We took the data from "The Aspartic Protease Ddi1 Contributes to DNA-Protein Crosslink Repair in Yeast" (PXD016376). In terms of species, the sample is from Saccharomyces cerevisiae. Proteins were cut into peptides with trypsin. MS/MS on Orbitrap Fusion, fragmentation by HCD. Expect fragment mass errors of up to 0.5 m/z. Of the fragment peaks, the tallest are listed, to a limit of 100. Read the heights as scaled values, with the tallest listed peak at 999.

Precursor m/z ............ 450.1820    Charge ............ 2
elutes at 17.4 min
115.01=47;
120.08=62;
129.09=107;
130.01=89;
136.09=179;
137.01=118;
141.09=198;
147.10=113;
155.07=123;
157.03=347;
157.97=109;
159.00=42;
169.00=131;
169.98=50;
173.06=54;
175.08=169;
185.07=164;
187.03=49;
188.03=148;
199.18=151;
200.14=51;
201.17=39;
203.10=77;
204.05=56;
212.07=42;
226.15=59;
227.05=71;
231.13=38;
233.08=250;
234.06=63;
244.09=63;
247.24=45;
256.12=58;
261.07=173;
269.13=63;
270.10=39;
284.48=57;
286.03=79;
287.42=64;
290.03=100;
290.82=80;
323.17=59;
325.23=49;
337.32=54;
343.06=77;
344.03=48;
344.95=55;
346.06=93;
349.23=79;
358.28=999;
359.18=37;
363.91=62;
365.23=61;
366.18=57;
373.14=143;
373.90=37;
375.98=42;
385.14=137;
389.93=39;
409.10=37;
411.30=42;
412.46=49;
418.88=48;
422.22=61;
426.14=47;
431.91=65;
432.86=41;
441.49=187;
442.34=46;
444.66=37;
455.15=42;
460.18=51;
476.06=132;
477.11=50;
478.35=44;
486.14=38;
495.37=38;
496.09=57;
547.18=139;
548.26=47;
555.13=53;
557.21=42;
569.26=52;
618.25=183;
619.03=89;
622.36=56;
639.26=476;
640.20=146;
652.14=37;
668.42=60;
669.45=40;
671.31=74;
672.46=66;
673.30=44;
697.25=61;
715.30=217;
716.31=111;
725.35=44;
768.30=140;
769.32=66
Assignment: MEYGEDR
Estimated confidence: very strong
PTMs: none; Formula: C36H54N10O15S; Calculated mass: 898.3491 Da; Precursor error: +0.4 ppm; Bonds covered: 5 of 6; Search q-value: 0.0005; Source protein: Nucleolar protein 13 (NOP13, P53883); Taxon: Saccharomyces cerevisiae; Stretches of unproven order: G4-E5
Peaks accounted for:
ion	m/z
y5	639.26
y1-H2O	157.03
a2	233.08
immonium Y	136.09
b2	261.07
y1	175.08
y5 iso1	640.20
y6	768.30
y4	476.06
y2	290.03
y6 iso1	769.32
y4 iso1	477.11